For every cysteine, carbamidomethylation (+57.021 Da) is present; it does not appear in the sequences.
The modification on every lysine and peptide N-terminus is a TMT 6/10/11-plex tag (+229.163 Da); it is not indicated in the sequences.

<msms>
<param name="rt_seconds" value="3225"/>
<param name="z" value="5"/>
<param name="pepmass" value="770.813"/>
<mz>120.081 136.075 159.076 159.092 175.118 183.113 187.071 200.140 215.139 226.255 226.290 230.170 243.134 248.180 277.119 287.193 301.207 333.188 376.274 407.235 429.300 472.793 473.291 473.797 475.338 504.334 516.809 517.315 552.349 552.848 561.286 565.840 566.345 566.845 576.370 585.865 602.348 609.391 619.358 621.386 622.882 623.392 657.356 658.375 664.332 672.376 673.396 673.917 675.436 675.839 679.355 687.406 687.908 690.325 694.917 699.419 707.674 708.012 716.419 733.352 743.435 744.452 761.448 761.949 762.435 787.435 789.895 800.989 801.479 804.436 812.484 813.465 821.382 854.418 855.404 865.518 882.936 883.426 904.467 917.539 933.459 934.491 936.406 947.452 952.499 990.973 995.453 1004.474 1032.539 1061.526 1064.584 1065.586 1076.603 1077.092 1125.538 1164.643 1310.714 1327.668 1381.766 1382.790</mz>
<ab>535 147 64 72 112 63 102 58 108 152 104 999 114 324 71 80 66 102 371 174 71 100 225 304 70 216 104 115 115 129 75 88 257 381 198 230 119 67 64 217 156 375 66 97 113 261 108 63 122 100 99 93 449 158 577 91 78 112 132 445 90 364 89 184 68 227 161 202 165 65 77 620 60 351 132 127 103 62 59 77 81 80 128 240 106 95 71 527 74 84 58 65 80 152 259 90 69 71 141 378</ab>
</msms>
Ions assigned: 376.274: y1, 504.334: y2, 619.358: y3, 716.419: y4, 813.465: y5, 407.235: y5++, 585.865: y6++, 621.386: y7++, 694.917: y8++, 744.452: y9++, 800.989: y10++, 865.518: y11++, 301.207: b1, 561.286: b3, 690.325: b4, 821.382: b5, 936.406: b6, 675.839: b8++, 733.352: b9++, 789.895: b10++, 854.418: b11++, 882.936: b12++, 947.452: b13++, 1004.474: b14++, 1125.538: b16++, 995.453: b14-H2O++, 576.370: FAK internal, 675.436: VFAK internal, 120.081: F immonium, 230.170: tag ion
Best hit: AMEEMN(deam)GKDLEGENIEIVFAKPPDQK (almost certain)
Modifications: deamidation on N6
Formula: C158[13C]16H281N35[15N]4O53S2
Calculated mass: 3849.0352 Da
Matched intensity: 47%
Protein: Heterogeneous nuclear ribonucleoprotein Q (SYNCRIP, O60506)
Protein positions: 387-412
Order not shown by the fragments: M2-E3, G7-K8

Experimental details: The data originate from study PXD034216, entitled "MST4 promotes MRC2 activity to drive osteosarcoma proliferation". The sample material stems from Homo sapiens. Sample details: strain: SaOS-2; material: osteosarcoma cells; tmt mix: MST4 overexpression and empty vector control, three replicates each. Digestion enzyme: trypsin. MS2 spectra: HCD, acquired on Orbitrap Fusion.